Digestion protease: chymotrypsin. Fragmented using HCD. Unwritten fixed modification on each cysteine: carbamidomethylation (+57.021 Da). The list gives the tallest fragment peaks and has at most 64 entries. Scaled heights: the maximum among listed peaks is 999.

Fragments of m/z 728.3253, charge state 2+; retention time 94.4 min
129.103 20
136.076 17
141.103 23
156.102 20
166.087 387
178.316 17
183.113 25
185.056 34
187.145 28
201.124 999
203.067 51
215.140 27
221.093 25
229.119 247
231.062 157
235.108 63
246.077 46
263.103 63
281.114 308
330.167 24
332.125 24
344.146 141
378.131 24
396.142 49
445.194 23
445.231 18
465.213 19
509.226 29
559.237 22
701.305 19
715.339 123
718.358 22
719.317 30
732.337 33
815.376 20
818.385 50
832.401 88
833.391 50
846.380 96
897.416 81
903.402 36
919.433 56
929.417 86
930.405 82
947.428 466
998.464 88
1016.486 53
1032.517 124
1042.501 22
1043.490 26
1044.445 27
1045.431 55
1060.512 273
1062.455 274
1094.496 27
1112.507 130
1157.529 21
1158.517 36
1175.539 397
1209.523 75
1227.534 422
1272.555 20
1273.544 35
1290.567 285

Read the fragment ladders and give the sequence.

The precursor's neutral mass is 1454.636 Da, given m/z 728.3253 and charge 2+.

y ions read from the C-terminal end; the starting point is water plus a proton (19.018):
y1 166.087: +147.069 = F
y2 281.114: +115.027 = D
y3 396.142: +115.028 = D
y4 509.226: +113.084 = L/I
y? 897.416: +388.190 = a gap (residues unknown)
y? 998.464: +101.048 = T
y? 1112.507: +114.043 = N
y? 1227.534: +115.027 = D
How far from the last y ion to MH+? 228.11 = a gap, perhaps D + L/I, or E + V, or M + P

b-ion series, N-terminus onward, starting at 1.007 (a proton):
b2 229.119: +228.112 = a gap, perhaps D + L/I, or E + V, or M + P
b3 344.146: +115.027 = D
b5 559.237: +215.091 = a gap, perhaps N + T, or Q + S
b6 715.339: +156.102 = R
b7 846.380: +131.041 = M
b8 947.428: +101.048 = T
b9 1060.512: +113.084 = L/I
b10 1175.539: +115.027 = D
b11 1290.567: +115.028 = D
Whole peptide (MH+, less water) minus the last b ion: 147.07 = F

Reading, N- to C-terminus: (228.112 Da)DNTRMTLDDF (unresolved stretches are given as masses). Read L as L or I.

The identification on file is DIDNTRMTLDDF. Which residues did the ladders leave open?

DI accounts for the 228.112 gap (calc. 228.111).
Total: 1454.635 Da calculated, 1454.636 Da from the precursor.

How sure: confident, 99%
Explained peaks:
166.087	y1
187.145	int TL-CO
201.124	a2
203.067	int DD-CO
215.140	int TL
229.119	b2
231.062	int DD
263.103	y2-H2O
281.114	y2
330.167	int TLD
344.146	b3
378.131	y3-H2O
396.142	y3
445.194	int TLDD
465.213	b8-H2O²⁺
509.226	y4
559.237	b5
715.339	b6
719.317	precursor-H2O²⁺
818.385	a7
846.380	b7
897.416	y7
919.433	a8
929.417	b8-H2O
930.405	b8-NH3
947.428	b8
998.464	y8
1032.517	a9
1042.501	b9-H2O
1043.490	b9-NH3
1060.512	b9
1094.496	y9-H2O
1112.507	y9
1157.529	b10-H2O
1158.517	b10-NH3
1175.539	b10
1209.523	y10-H2O
1227.534	y10
1272.555	b11-H2O
1273.544	b11-NH3
1290.567	b11